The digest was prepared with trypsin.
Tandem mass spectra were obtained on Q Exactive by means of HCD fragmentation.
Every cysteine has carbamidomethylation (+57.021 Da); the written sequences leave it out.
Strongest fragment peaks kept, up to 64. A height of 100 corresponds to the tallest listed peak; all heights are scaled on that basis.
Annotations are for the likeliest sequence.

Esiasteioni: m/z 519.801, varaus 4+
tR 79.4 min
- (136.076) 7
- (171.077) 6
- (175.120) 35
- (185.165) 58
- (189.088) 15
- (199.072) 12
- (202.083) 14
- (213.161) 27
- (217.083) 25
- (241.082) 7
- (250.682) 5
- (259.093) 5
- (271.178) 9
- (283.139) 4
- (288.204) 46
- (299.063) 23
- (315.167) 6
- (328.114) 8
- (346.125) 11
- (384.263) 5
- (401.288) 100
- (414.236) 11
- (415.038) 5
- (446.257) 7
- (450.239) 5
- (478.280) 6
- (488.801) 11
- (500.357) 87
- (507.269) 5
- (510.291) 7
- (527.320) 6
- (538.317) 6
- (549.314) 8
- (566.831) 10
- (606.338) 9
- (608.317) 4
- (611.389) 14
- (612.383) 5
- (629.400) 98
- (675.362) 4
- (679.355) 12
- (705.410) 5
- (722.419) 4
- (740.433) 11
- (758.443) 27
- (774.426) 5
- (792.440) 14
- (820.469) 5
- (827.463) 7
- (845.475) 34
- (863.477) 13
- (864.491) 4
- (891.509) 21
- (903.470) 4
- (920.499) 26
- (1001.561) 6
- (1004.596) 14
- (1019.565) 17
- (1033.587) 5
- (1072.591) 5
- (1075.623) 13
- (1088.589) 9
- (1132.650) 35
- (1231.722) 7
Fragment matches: 175.120 [y1], 288.204 [y2], 401.288 [y3], 500.357 [y4], 250.682 [y4++], 629.400 [y5], 758.443 [y6], 845.475 [y7], 1001.561 [y9], 213.161 [b2], 414.236 [b4], 527.320 [b5], 820.469 [b8], 891.509 [b9], 446.257 [b9++], 1004.596 [b10], 1075.623 [b11], 538.317 [b11++], 1132.650 [b12], 566.831 [b12++], 1231.722 [b13], 271.178 [y2-NH3], 384.263 [y3-NH3], 611.389 [y5-H2O], 740.433 [y6-H2O], 827.463 [y7-H2O], 510.291 [b5-NH3], 185.165 [a2], 189.088 [int(SE-CO)], 199.072 [int(SE-H2O)], 202.083 [int(SN)], 217.083 [int(SE)], 241.082 [int(EE-H2O)], 259.093 [int(EE)], 315.167 [int(SNI)], 328.114 [int(SEE-H2O)], 346.125 [int(SEE)]
Ranked matches: {"LVSNIVGHALAGVSEEVLLR": "99%"}
Calculated mass: 2075.1739 Da
Intensity explained: 78%
Residues whose order the peaks leave open: L1-V2, S3-N4, V6-H8